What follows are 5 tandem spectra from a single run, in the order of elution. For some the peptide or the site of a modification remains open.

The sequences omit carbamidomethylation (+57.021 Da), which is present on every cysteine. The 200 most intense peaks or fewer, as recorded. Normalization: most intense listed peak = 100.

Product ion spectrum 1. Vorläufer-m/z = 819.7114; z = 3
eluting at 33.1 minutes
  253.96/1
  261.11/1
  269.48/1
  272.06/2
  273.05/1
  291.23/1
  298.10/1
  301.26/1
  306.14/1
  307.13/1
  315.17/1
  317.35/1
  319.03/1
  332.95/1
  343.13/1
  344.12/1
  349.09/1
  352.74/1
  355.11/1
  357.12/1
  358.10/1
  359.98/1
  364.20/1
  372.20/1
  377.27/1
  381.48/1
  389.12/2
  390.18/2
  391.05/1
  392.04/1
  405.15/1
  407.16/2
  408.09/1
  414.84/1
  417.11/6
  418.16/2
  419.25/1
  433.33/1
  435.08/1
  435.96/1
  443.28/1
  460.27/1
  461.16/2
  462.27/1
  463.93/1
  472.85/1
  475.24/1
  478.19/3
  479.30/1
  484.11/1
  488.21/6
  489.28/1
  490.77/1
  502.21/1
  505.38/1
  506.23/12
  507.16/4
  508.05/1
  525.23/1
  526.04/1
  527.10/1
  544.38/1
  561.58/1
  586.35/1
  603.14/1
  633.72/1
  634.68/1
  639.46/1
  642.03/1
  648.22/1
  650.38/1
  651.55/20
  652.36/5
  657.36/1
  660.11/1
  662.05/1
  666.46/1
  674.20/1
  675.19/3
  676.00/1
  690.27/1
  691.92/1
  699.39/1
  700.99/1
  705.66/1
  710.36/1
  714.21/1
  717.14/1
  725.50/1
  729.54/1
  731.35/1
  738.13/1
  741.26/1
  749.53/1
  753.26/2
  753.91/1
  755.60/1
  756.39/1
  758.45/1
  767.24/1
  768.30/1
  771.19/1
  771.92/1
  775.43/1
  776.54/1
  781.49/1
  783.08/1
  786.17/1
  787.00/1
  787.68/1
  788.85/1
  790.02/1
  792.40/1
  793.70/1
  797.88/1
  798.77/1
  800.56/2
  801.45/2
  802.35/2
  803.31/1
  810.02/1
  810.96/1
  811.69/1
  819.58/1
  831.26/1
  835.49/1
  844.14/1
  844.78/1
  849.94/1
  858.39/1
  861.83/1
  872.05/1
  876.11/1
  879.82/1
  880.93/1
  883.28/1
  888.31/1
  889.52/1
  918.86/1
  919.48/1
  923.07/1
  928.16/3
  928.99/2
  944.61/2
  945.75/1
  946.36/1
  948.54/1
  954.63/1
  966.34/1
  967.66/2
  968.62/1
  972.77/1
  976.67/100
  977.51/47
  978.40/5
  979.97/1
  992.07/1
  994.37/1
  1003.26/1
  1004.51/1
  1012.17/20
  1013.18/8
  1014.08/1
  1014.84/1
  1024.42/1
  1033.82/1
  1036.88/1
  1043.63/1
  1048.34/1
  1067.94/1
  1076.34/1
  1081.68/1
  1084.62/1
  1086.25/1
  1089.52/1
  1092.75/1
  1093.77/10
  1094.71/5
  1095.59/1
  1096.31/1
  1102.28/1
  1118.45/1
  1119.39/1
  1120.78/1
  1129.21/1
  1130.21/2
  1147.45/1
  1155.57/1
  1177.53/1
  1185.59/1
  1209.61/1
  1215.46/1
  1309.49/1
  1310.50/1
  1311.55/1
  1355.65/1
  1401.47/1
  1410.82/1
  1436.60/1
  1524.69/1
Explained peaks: 800.56 = y15^2; 928.16 = y18^2; 976.67 = y19^2; 651.55 = y19^3; 1012.17 = y20^2; 675.19 = y20^3; 1093.77 = y21^2; 272.06 = b3; 506.23 = b5; 967.66 = y19-18^2; 417.11 = b4-18; 488.21 = b5-18; 478.19 = a5; 418.16 = b4-18 M+1; 489.28 = b5-18 M+1; 507.16 = b5 M+1
Matches:
#1 EAAYAPPASGN(+0.98)QNHPGM(+15.99)YPVSGPK [0.20]
#2 EAAYAPPASGNQN(+0.98)HPGM(+15.99)YPVSGPK [0.20]
#3 EAAYAPPASGNQN(+0.98)HP(+15.99)GMYPVSGPK [0.20]
#4 EAAYAPPASGNQ(+0.98)NHPGM(+15.99)YPVSGPK [0.15]
Same sequence; the site is what is uncertain.

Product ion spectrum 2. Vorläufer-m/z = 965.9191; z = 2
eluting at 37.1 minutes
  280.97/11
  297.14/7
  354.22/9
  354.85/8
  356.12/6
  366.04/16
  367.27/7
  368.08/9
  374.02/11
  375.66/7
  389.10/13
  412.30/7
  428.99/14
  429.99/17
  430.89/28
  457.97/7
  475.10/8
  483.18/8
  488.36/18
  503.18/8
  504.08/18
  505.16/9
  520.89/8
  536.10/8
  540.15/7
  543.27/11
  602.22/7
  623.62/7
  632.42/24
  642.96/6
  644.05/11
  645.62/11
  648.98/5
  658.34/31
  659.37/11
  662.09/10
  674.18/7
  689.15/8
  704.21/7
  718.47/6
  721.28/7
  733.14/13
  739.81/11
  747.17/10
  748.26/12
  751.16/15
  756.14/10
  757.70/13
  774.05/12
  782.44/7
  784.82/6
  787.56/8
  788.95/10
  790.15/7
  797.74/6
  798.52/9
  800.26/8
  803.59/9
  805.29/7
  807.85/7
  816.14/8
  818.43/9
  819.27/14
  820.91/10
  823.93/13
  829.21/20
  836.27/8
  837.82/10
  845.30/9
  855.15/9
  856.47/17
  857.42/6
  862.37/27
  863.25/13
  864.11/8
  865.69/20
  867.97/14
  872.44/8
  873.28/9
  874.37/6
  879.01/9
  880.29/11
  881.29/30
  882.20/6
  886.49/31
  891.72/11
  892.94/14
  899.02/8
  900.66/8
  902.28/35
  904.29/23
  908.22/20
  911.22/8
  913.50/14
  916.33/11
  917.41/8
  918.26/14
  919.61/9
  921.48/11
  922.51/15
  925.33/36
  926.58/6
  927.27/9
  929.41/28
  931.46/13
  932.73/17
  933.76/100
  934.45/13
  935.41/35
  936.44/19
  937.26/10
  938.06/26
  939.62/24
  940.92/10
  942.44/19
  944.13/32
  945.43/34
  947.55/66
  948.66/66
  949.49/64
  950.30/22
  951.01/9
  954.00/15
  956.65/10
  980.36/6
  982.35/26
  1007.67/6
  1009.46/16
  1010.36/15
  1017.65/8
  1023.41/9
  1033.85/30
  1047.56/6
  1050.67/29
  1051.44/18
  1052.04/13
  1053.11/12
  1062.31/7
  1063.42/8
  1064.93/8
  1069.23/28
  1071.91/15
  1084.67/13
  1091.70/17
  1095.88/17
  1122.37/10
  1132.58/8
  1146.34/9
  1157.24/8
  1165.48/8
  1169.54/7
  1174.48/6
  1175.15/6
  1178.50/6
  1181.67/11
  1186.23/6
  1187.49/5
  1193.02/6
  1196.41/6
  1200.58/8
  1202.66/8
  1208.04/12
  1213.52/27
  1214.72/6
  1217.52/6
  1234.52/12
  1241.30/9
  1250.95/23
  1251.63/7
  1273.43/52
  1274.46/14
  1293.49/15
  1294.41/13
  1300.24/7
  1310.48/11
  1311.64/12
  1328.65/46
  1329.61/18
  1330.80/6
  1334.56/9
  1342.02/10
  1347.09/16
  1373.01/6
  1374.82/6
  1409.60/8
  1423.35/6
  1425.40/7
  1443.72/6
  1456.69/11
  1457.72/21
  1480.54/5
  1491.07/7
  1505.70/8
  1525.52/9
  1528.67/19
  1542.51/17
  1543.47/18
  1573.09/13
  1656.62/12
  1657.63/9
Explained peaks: 389.10 = y4; 488.36 = y5; 658.34 = y7; 805.29 = y8; 862.37 = y9; 949.49 = y10; 1213.52 = y12; 1328.65 = y13; 1457.72 = y14; 1528.67 = y15; 881.29 = b8; 982.35 = b9; 1273.43 = b12; 1542.51 = b15; 1656.62 = b16; 931.46 = y10-18; 659.37 = y7 M+1; 882.20 = b8 M+1; 950.30 = y10 M+1; 1274.46 = b12 M+1; 1329.61 = y13 M+1; 1543.47 = b15 M+1; 1657.63 = b16 M+1
Matches:
#1 GGCQAQ(+0.98)DYTSGM(+15.99)GIVNGAK [0.75]
#2 GGCQ(+0.98)AQDYTSGM(+15.99)GIVNGAK [0.20]
Same sequence; the site is what is uncertain.

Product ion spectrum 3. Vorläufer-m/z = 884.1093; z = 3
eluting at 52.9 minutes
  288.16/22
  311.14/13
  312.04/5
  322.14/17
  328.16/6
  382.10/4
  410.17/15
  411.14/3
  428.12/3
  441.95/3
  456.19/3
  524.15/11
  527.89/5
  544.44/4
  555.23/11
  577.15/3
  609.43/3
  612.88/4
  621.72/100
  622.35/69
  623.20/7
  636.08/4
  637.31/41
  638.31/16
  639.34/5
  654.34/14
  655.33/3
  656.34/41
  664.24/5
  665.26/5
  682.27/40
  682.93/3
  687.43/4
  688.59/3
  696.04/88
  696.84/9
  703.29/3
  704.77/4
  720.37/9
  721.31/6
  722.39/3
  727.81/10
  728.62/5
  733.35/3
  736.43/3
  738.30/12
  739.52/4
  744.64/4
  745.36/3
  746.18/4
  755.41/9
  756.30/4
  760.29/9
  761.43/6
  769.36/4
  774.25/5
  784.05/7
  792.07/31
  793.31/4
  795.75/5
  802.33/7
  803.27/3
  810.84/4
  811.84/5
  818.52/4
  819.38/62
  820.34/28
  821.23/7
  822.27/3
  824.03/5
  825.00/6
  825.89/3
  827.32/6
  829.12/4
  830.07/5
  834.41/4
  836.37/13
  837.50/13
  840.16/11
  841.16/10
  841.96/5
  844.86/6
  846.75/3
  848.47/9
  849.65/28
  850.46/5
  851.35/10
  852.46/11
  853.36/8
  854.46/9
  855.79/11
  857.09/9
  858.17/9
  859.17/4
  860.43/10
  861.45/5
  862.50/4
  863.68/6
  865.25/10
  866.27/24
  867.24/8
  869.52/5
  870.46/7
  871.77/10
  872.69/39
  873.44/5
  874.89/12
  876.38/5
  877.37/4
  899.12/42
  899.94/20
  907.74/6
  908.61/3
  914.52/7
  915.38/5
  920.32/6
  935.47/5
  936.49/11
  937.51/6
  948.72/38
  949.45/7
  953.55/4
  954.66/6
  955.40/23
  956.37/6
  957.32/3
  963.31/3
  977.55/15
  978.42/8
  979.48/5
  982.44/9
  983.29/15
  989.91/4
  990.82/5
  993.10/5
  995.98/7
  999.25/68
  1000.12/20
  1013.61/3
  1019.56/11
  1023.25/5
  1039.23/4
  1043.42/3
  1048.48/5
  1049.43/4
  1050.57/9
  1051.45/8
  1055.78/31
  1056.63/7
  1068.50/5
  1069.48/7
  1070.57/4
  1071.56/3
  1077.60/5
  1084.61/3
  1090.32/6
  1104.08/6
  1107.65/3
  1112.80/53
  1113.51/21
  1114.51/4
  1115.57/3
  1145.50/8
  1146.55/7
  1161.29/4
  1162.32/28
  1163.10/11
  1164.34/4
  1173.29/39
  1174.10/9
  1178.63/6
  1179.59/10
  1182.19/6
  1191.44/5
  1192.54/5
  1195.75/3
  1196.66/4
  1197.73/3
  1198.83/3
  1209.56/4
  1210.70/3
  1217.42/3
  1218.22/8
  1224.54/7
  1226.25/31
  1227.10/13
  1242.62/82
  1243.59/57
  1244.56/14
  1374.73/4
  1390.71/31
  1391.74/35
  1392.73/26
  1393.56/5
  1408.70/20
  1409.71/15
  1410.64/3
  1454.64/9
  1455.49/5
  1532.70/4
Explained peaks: none made
Matches: unassigned

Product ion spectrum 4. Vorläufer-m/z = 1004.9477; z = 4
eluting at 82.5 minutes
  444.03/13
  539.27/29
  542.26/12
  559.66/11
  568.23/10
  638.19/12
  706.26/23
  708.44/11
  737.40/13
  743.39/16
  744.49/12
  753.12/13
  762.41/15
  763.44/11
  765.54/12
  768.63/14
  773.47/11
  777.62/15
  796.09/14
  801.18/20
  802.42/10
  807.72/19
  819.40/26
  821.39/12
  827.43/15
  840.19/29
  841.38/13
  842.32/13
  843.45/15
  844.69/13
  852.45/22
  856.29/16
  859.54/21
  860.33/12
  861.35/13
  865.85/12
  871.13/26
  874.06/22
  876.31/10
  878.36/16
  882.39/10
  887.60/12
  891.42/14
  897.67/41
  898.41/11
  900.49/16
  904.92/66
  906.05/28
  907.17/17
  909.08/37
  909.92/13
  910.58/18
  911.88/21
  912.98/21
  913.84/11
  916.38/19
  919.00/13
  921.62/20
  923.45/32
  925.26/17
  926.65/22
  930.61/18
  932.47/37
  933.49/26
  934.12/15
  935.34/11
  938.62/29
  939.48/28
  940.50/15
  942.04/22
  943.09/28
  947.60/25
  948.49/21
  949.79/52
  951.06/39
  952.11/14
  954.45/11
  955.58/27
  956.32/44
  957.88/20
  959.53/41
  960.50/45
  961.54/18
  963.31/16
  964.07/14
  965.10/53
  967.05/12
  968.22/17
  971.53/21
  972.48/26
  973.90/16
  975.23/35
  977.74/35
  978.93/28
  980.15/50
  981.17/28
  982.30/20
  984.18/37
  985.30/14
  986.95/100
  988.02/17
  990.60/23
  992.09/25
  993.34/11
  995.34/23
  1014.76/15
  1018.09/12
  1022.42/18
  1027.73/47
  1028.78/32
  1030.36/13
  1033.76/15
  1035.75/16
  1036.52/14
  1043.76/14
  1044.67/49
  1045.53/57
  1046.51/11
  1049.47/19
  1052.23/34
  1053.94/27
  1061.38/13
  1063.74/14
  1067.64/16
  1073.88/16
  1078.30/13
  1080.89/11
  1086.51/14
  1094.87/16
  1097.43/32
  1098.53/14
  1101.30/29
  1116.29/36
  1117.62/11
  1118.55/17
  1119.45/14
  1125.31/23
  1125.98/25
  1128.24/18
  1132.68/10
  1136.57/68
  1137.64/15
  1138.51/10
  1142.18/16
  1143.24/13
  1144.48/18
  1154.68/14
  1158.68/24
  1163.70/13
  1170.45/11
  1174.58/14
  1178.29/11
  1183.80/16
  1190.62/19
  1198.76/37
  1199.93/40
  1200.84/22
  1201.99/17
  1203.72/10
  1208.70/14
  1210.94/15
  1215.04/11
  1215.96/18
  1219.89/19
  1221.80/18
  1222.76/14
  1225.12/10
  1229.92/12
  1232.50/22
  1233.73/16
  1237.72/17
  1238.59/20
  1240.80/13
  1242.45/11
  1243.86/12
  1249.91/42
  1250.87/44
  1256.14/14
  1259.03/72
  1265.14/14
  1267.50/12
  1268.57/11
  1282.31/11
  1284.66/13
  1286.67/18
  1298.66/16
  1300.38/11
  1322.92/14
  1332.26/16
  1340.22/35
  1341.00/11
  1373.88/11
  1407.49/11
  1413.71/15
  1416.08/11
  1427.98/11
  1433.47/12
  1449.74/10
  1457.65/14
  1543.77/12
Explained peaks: 773.47 = y6; 1044.67 = y17^2; 1136.57 = y19^2; 1340.22 = y22^2; 1413.71 = y23^2; 706.26 = b6; 819.40 = b7; 932.47 = b8; 1190.62 = b10; 965.10 = b16^2; 1086.51 = b18^2; 1259.03 = y21^2 or b21-18^2; 933.49 = b8 M+1
Matches:
#1 DRAEAYLIEEM(+15.99)YDEAIQDYEAAQEHNENDQQIR via the M+1 peak [0.85]
Explained intensity: 11% | Stretches of unproven order: D1-Y6, Y12-E14, A15-I16, Q17-D18, Y19-E27, N28-R33

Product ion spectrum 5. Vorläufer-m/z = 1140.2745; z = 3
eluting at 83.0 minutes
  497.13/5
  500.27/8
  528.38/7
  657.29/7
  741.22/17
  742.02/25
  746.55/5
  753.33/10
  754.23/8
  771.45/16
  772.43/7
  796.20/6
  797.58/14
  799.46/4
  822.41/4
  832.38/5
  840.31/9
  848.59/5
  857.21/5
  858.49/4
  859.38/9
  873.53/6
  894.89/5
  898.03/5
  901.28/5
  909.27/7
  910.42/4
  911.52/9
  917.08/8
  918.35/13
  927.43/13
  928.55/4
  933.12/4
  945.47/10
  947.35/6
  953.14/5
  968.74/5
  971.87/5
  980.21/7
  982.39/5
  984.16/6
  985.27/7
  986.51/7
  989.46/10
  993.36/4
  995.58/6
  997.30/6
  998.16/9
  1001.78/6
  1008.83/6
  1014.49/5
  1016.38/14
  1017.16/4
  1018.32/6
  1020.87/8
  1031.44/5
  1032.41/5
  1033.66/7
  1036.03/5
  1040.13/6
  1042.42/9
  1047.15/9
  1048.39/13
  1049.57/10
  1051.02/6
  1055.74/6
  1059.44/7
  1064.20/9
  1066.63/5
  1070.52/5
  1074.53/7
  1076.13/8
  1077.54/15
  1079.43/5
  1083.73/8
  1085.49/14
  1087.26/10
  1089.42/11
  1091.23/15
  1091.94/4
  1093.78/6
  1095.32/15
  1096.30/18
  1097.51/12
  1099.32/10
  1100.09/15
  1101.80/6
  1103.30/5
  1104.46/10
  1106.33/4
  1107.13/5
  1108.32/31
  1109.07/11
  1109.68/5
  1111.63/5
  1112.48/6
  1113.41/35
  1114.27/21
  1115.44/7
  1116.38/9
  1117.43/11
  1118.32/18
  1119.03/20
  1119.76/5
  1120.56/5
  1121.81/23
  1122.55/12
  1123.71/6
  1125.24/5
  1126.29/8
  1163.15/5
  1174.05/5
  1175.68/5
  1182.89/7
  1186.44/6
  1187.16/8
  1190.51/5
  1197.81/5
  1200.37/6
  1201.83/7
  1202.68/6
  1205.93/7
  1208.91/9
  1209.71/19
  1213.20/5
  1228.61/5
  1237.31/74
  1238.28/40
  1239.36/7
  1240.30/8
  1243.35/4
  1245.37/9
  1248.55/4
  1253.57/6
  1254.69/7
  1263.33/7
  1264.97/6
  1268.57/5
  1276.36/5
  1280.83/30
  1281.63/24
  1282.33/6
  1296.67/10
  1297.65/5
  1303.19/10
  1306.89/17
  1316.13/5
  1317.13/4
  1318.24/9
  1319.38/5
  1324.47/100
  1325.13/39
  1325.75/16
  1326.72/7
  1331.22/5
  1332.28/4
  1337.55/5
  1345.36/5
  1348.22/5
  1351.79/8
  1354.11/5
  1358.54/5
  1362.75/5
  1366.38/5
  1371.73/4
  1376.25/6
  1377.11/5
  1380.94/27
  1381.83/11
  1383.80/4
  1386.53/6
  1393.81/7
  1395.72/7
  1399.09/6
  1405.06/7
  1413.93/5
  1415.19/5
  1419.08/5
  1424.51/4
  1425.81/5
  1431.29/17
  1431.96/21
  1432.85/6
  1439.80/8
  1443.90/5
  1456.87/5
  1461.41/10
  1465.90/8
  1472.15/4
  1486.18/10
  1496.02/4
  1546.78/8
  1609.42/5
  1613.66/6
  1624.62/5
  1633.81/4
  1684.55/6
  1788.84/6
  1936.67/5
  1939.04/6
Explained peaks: 500.27 = y4; 859.38 = y7; 911.52 = y17^2; 1047.15 = y20^2; 1208.91 = y23^2; 1237.31 = y24^2; 1280.83 = y25^2; 1324.47 = y26^2; 1380.94 = y27^2; 1431.29 = y28^2; 1064.20 = y31^3; 771.45 = b7; 858.49 = b8; 945.47 = b9; 1228.61 = b12; 1325.75 = b13; 1209.71 = y10-17; 1296.67 = y11-17; 753.33 = b7-18; 927.43 = b9-18; 1113.41 = b11-18; 772.43 = b7 M+1; 1114.27 = b11-18 M+1; 1297.65 = y11-17 M+1; 1326.72 = b13 M+1
Matches:
#1 DLAEQTISSGEPPVATGAVLPASRPNFVIPEVR via the M+1 peak [0.90]
Explained intensity: 26% | Stretches of unproven order: D1-L2, A3-Q5, E11-P12, V14-T16, G17-N26, F27-I29, P30-R33

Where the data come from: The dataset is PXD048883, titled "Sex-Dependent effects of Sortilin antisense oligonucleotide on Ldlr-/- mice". The sample originates from Mus musculus. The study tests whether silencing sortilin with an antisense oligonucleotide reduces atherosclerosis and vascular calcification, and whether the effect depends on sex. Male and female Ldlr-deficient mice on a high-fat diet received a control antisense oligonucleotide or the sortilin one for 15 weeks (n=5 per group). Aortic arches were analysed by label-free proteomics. Recorded for this sample: material: aortic arch; genotype: Ldlr knockout; medium: high-fat diet; time: 15 weeks of treatment; treatment: control antisense oligonucleotide (ASO-CT). Protease used: trypsin. Peptides were fragmented with CID and the spectra were recorded on Orbitrap Fusion Lumos. MS2 resolution: low (0.5 m/z tolerance).